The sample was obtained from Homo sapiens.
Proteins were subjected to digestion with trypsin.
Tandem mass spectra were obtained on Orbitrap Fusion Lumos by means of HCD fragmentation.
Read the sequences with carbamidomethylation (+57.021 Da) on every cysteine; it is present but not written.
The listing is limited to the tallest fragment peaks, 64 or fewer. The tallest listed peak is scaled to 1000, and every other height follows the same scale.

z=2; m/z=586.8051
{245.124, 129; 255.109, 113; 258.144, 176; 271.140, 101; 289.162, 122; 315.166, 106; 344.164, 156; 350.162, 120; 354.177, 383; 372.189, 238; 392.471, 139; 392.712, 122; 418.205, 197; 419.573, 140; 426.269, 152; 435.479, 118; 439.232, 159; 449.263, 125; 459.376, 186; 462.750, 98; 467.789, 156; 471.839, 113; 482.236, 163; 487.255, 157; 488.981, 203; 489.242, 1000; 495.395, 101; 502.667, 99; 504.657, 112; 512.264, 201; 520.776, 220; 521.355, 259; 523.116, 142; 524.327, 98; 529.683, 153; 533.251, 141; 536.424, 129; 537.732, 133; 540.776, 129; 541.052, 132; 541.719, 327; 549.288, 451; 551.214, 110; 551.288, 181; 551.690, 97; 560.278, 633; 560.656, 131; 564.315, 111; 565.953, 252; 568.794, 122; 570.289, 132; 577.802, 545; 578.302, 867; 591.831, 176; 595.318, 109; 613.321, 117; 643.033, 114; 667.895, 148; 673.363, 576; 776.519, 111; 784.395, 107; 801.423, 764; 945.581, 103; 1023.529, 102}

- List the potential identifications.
  EK[+114.0429]QLAAENR
ID confidence: 0.99
Alternative assignments: nothing close

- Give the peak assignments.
  245.124 y(4)++; 289.162 y(2); 354.177 b(2)-H2O; 372.189 b(2); 418.205 y(3); 482.236 b(3)-H2O; 489.242 y(4); 560.278 y(5); 577.802 prec-H2O++; 595.318 b(4)-H2O; 673.363 y(6); 784.395 y(7)-NH3; 801.423 y(7)

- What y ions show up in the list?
  y2, y3, y4, y5, y6 and y7.

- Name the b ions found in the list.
  b2.

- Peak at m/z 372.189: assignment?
  m/z 372.189 is due to b(2), that is, the first 2 residues (EK), charge 1+.

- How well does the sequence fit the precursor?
  Calc. m/z 586.8046, error +0.9 ppm.